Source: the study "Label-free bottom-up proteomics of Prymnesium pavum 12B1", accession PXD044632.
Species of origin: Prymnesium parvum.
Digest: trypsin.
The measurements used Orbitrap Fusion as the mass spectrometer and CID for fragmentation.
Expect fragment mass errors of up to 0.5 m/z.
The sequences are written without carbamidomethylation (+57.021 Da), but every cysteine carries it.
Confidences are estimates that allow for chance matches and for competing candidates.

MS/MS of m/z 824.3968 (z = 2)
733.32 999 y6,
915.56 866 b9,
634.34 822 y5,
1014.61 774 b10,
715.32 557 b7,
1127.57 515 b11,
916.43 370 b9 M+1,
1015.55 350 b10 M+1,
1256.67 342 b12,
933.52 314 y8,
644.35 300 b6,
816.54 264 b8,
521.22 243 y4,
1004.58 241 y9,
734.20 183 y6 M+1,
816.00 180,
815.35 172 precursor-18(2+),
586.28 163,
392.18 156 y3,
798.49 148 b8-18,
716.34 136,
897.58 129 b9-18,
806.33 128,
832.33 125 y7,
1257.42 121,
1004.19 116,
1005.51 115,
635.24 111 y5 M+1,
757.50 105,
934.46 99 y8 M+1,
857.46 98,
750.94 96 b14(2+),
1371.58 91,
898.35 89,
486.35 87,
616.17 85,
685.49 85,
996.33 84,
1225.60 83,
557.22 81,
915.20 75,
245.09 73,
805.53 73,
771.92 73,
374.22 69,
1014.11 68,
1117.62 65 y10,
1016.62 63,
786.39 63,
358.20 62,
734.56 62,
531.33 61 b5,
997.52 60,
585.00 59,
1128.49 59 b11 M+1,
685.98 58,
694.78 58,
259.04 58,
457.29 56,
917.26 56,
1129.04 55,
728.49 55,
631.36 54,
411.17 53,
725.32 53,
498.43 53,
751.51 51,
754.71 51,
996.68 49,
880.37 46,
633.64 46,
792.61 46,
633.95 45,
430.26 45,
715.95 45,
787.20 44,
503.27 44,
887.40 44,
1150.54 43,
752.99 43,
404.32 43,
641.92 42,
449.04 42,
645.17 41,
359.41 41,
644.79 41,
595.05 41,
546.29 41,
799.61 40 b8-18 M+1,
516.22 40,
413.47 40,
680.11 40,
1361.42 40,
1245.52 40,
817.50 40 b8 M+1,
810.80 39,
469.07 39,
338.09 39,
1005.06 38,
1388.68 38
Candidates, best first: {"SAKDELATVVLEDEE": "99%"}
Elemental formula: C69H114N16O30
Calculated monoisotopic mass: 1646.7887 Da
Precursor error: -5.8 ppm
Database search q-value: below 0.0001
Organism: Prymnesium parvum
Observed mass: 1646.779 Da